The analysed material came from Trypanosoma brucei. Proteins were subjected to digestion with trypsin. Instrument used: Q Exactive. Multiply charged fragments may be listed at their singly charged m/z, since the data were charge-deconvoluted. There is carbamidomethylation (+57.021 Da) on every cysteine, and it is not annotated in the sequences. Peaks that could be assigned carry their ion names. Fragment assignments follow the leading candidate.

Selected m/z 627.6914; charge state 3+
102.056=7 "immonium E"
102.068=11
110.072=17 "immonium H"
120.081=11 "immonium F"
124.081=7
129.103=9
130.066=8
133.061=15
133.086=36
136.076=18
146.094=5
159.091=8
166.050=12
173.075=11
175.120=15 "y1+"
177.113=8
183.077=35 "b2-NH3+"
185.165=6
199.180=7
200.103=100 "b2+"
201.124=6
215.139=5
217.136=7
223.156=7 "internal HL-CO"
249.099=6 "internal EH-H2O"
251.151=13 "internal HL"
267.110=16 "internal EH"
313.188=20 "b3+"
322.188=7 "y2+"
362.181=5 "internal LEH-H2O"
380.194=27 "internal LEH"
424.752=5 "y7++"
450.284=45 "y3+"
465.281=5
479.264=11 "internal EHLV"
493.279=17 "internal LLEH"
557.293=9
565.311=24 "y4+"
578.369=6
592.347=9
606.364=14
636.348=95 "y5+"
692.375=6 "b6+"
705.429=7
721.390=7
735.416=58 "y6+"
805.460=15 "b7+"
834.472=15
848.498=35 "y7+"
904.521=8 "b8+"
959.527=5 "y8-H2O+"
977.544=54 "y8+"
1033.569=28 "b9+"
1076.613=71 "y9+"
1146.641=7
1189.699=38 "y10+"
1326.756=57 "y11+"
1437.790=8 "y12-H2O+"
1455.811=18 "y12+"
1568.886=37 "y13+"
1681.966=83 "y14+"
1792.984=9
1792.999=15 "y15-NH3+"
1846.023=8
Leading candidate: AQLLEHLVELVADKFR
Conf.: 99%
Molecular formula: C86H141N23O24
Bond coverage: 14 of 15
Precursor neutral mass: 1880.052 Da
Residues whose order the peaks leave open: A1-Q2